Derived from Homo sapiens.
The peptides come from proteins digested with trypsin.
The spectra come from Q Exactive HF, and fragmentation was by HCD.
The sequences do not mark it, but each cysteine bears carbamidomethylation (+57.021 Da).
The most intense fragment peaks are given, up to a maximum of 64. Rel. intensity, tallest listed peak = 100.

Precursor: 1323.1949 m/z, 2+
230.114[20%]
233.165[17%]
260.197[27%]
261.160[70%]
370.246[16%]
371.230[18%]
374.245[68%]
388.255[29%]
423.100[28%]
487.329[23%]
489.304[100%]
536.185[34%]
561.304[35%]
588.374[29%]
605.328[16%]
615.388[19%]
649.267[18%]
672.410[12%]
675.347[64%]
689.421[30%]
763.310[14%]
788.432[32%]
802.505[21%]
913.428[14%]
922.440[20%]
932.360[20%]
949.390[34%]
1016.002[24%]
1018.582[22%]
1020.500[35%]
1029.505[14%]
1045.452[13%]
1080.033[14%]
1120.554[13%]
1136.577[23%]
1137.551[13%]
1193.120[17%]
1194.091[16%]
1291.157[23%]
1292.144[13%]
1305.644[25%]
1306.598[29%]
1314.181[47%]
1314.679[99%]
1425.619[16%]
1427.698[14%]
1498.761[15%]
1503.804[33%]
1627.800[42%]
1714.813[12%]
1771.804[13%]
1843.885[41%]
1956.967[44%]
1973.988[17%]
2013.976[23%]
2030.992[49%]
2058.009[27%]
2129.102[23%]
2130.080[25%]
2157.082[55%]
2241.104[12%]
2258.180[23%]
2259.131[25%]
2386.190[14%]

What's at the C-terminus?
Lysine [K].

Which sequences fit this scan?
#1 LFILQGPEEDREAESELTVTQLK | almost certain

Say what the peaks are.
230.114  int(TQ)
233.165  a2
260.197  y2
261.160  b2
370.246  y3-18
371.230  y3-17
374.245  b3
388.255  y3
487.329  b4
489.304  y4
588.374  y5
615.388  b5
672.410  b6
689.421  y6
802.505  y7
913.428  b16-18^2+
922.440  b16^2+
1016.002  y18^2+
1018.582  y9
1020.500  b18-18^2+
1029.505  b18^2+
1080.033  y19^2+
1120.554  b20-18^2+
1136.577  y20^2+
1193.120  y21^2+
1314.181  parent-18^2+
1314.679  parent-17^2+
1498.761  b13
1503.804  y13
1627.800  b14
1843.885  b16
1956.967  b17
1973.988  y17
2013.976  y18-17
2030.992  y18
2058.009  b18
2157.082  b19
2241.104  b20-17
2386.190  b21

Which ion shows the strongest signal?
Peak m/z 489.304 -> y4: the last 4 residues (TQLK), charge 1+.